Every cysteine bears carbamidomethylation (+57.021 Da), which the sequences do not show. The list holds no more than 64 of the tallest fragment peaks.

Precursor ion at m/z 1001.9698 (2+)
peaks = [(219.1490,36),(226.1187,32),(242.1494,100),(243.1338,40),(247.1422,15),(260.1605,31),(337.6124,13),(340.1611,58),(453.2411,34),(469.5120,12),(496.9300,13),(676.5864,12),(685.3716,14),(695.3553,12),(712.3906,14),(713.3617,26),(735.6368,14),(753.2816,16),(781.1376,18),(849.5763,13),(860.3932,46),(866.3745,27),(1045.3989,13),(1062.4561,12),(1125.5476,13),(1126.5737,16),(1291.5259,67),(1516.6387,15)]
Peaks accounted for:
y2 260.1605
y6 712.3906
b2 247.1422
b6 713.3617
b7 860.3932
b8 1062.4561
b10 1291.5259
b12 1516.6387
y2-H2O 242.1494
y2-NH3 243.1338
y9-H2O 1125.5476
b6-H2O 695.3553
a2 219.1490
int. PQ 226.1187
int. NPQ 340.1611
int. PQNI 453.2411
Likeliest peptide: FVDTIHM[Oxidation]W[Oxidation]DNPQNIQL (0.40)

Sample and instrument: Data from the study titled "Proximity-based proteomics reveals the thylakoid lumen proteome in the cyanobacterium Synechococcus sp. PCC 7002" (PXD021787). Species in the dataset: Synechococcus sp. and Picosynechococcus sp. PCC 7002. Sample details: strain: PCC 7002; material: cells; medium: A+ medium, 37 °C, continuous light; treatment: biotin-phenol 2.5 mM 30 min then H2O2 10 mM 1 min (APEX2 labelling); extract: streptavidin enrichment of biotinylated proteins, on-bead trypsin digest. Proteins were subjected to digestion with trypsin. Data were collected on Q Exactive HF-X. Multiply charged fragments may be listed at their singly charged m/z, since the data were charge-deconvoluted.